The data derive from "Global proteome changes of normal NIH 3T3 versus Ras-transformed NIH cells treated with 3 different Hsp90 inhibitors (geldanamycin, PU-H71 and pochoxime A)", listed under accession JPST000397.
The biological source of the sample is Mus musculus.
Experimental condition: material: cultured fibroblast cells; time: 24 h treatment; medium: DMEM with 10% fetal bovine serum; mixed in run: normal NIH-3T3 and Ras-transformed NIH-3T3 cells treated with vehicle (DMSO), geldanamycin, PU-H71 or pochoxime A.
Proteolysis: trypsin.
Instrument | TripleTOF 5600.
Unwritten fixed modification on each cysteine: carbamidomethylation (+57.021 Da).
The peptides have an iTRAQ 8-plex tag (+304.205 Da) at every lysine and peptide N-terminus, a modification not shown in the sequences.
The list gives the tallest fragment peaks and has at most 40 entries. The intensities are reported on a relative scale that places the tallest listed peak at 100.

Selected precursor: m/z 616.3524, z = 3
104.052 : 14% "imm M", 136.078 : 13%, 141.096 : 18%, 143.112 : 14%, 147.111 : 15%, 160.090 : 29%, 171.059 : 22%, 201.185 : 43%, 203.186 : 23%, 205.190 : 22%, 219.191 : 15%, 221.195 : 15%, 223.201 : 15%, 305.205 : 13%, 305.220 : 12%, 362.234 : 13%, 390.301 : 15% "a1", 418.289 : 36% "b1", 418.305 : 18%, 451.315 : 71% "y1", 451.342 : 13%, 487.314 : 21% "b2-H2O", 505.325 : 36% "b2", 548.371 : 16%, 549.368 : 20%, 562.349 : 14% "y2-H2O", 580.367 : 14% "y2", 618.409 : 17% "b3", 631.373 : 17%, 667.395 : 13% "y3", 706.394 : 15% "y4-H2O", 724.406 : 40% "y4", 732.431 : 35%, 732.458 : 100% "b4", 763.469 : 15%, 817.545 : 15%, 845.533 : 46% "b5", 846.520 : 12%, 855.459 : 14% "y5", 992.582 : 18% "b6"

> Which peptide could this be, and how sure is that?
1. LSINLFMGSEK, confident, 99%

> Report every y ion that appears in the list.
y1, y2, y3, y4 and y5.